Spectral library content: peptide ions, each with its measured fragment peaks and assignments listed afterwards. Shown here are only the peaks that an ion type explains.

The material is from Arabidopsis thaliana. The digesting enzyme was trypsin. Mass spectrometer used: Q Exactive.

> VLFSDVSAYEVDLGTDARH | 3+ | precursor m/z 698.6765
383.213 26 y3
599.290 13 y5
656.310 51 y6
769.399 61 y7
884.418 79 y8
983.494 68 y9
1112.531 85 y10
1275.591 100 y11
1433.660 87 y13
Confidence: 99%